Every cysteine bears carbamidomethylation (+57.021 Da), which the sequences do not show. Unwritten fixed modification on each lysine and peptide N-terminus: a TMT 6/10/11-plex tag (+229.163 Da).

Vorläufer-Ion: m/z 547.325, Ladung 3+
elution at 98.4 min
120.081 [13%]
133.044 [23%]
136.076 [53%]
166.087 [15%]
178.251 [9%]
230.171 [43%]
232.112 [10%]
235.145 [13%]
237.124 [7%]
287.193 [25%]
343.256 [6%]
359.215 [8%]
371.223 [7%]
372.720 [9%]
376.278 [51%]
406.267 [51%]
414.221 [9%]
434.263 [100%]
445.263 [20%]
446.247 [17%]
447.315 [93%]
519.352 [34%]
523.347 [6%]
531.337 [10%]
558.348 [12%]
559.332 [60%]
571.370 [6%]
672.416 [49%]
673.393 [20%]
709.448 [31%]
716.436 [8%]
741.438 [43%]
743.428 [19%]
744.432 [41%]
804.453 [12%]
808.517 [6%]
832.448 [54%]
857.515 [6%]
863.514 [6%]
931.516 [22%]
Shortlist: {"ESLICVYVAK": "99%"}
Mods: only the fixed ones; Formula: C69[13C]8H128N14[15N]2O20S; Calculated mass: 1638.9421 Da; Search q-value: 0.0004; Source protein: Ribosomal protein L7AE family protein (Dhaf_0416, B8G1W0); Residues: 26-35; Species: Desulfitobacterium hafniense; Stretches of unproven order: Y7-V8
Fragment assignments: 376.28 = y1 | 447.32 = y2 | 709.45 = y4 | 808.52 = y5 | 359.22 = b1 | 446.25 = b2 | 559.33 = b3 | 672.42 = b4 | 832.45 = b5 | 931.52 = b6 | 531.34 = a3 | 804.45 = a5 | 133.04 = imm(C(cam)) | 136.08 = imm(Y) | 230.17 = tag ion

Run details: Taxon: Desulfitobacterium hafniense DCB-2. Digestion: trypsin. Spectra were recorded on Orbitrap Fusion Lumos using HCD fragmentation.